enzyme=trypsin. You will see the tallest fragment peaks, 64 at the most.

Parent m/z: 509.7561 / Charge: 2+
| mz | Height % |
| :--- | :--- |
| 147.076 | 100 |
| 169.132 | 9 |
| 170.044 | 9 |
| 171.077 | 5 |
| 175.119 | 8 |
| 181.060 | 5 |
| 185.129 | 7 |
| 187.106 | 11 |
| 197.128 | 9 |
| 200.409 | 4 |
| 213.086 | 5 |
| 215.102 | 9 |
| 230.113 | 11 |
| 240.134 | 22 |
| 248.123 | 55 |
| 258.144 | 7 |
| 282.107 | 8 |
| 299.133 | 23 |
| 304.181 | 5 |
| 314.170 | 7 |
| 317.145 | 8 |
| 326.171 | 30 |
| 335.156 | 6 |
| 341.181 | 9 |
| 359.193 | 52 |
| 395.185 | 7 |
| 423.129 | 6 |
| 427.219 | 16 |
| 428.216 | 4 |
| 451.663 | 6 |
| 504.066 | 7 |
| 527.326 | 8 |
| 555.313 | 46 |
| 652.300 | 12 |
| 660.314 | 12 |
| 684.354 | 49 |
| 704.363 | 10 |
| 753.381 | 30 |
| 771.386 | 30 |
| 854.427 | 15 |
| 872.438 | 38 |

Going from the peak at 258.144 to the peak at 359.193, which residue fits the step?
The distance between the peaks is 101.049, which fits the residue mass of threonine (T), 101.048.

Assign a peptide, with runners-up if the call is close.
{"KETPVESTQ": "high"}

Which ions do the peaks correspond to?
147.08: y1; 248.12: y2; 335.16: y3; 660.31: y6; 258.14: b2; 359.19: b3; 555.31: b5; 684.35: b6; 771.39: b7; 872.44: b8; 230.11: y2-H2O; 317.15: y3-H2O; 240.13: b2-H2O; 341.18: b3-H2O; 753.38: b7-H2O; 854.43: b8-H2O; 169.13: internal-PV-CO; 197.13: internal-PV; 326.17: internal-PVE; 427.22: internal-ETPV

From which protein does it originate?
(thale cress) hypothetical protein (At2g20820, A0A178VP30), residues 85 to 93.

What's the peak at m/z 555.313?
m/z 555.313 represents b5, namely the first 5 residues (KETPV), charge 1+.

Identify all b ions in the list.
b2, b3, b5, b6, b7 and b8.